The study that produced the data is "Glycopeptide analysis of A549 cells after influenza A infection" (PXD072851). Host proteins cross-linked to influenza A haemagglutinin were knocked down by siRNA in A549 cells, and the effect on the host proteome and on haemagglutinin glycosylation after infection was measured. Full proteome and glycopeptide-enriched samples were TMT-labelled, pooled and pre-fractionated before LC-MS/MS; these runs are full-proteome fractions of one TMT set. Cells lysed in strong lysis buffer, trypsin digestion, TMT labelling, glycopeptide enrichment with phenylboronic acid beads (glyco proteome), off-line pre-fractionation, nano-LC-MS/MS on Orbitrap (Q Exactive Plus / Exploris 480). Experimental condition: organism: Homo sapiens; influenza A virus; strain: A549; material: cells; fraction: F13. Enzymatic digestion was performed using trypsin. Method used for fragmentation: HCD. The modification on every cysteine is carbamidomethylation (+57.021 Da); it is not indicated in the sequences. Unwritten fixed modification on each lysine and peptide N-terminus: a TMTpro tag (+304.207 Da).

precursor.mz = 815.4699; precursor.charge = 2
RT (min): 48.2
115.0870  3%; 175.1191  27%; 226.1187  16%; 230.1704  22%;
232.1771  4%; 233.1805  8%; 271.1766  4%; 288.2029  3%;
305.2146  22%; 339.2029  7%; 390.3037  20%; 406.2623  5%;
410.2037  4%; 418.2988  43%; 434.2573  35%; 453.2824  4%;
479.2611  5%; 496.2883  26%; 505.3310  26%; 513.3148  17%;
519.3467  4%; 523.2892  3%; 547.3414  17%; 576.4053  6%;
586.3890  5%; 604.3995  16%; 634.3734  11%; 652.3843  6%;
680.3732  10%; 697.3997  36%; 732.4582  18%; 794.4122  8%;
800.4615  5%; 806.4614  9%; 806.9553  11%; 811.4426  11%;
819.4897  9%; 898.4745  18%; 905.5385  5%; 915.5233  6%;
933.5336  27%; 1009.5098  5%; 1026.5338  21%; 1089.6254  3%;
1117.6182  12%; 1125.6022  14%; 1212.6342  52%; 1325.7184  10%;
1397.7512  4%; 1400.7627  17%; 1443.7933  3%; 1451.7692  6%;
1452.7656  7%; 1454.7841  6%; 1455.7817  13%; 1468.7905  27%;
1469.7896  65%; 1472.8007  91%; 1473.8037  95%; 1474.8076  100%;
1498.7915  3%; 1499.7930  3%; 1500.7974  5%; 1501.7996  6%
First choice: LSVQSNPSPQLR [near certain]
Modifications: only the fixed ones | Chemical formula: C64[13C]7H121N19[15N]2O22 | Theoretical neutral mass: 1628.9171 Da | Error: +5.0 ppm | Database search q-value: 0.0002
Identified fragments:
* 175.1191 = y1
* 226.1187 = int. PQ
* 271.1766 = y2-NH3
* 288.2029 = y2
* 305.2146 = whole tag
* 339.2029 = int. PQL
* 390.3037 = a1
* 410.2037 = int. PSPQ
* 418.2988 = b1
* 496.2883 = y4-NH3
* 505.3310 = b2
* 513.3148 = y4
* 523.2892 = int. PSPQL
* 576.4053 = a3
* 586.3890 = b3-H2O
* 604.3995 = b3
* 680.3732 = y6-NH3
* 697.3997 = y6
* 732.4582 = b4
* 794.4122 = y7-NH3
* 806.4614 = precursor-H2O²⁺
* 806.9553 = precursor-NH3²⁺
* 811.4426 = y7
* 819.4897 = b5
* 898.4745 = y8
* 905.5385 = a6
* 915.5233 = b6-H2O
* 933.5336 = b6
* 1009.5098 = y9-NH3
* 1026.5338 = y9
* 1089.6254 = a8
* 1117.6182 = b8
* 1125.6022 = y10
* 1212.6342 = y11